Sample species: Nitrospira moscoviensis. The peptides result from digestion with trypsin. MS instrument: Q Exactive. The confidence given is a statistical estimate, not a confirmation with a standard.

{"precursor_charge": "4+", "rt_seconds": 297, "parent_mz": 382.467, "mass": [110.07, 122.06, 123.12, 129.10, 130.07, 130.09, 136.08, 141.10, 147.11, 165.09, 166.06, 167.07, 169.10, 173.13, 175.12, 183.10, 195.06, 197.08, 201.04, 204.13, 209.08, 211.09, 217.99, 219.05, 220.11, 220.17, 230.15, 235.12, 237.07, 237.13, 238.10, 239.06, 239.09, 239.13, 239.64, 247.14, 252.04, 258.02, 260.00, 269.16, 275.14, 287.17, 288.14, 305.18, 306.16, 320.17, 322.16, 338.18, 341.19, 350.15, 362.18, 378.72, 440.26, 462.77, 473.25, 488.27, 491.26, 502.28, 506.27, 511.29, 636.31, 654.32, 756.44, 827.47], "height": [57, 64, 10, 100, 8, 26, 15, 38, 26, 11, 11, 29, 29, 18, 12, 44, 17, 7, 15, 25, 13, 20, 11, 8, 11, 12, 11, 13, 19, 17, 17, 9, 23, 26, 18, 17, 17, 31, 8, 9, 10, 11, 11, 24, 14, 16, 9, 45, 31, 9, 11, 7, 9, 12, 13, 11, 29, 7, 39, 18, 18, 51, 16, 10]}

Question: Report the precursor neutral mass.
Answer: The neutral mass is 1525.839 Da, from (m/z − 1.00728) × 4.

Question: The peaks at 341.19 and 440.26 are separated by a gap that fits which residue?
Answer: Observed 99.07, residue mass 99.07, matched to valine (V).

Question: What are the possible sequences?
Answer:
  TVHPAPPASTKVHGK 99%

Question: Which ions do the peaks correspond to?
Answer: 110.07 imm H | 129.10 y1-H2O | 130.09 y1-NH3 | 147.11 y1 | 173.13 a2 | 204.13 y2 | 306.16 int(HPA) | 320.17 b3-H2O | 338.18 b3 | 341.19 y3 | 378.72 y7++ | 440.26 y4 | 462.77 y9++ | 488.27 b5-H2O | 502.28 y10-H2O++ | 506.27 b5 | 511.29 y10++ | 756.44 y7 | 827.47 y8

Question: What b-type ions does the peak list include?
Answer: b3 and b5.

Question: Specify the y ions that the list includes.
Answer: y1, y2, y3, y4, y7, y8, y9 and y10.